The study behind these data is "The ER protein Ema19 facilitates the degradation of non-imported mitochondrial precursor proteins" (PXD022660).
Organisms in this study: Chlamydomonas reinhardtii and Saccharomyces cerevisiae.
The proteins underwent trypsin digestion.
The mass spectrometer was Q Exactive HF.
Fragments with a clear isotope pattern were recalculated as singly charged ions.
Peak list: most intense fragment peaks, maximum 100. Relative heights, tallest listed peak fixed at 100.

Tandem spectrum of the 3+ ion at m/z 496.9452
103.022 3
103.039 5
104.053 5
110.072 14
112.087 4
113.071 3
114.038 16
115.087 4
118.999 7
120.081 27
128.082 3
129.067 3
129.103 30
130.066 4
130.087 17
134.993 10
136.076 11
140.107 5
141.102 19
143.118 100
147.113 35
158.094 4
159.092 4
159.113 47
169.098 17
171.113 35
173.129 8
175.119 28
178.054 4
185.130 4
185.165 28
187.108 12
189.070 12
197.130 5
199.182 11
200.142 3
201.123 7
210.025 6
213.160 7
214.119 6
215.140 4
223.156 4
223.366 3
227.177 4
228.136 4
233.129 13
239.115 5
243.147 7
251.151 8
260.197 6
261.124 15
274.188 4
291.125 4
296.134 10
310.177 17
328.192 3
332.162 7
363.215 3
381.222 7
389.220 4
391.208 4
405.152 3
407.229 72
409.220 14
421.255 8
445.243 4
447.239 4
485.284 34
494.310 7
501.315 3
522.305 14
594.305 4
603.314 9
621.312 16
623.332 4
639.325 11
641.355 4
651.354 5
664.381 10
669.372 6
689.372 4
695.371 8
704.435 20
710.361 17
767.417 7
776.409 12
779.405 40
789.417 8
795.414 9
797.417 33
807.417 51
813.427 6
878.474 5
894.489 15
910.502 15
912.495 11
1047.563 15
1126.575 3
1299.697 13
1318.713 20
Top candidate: AVLGTHLFGSVPYK (near certain)
Molecular formula: C71H109N17O18
Theoretical neutral mass: 1487.8136 Da
Error: +0.1 ppm
Explained intensity: 42%
Bond coverage: 8 of 13
Precursor neutral mass: 1487.814 Da
Peptide ends: one end was not made by the enzyme
Order not fixed by the main ion series: A1-V2, G4-T5, F8-V11
Fragment matches: {"a2": 143.118, "y3": 407.229, "y7-H2O": 779.405, "b2": 171.113, "y1": 147.113, "y7": 797.417, "y1-H2O": 129.103, "imm(F)": 120.081, "y12": 1318.713, "y1-NH3": 130.087, "y2": 310.177, "y9": 1047.563, "y8": 910.502, "int(LGTH)": 409.220, "imm(H)": 110.072, "imm(Y)": 136.076, "int(GTH)": 296.134, "y11++": 603.314, "y12-NH3++": 651.354, "y8-NH3++": 447.239, "y3-H2O": 389.220, "y11-H2O++": 594.305}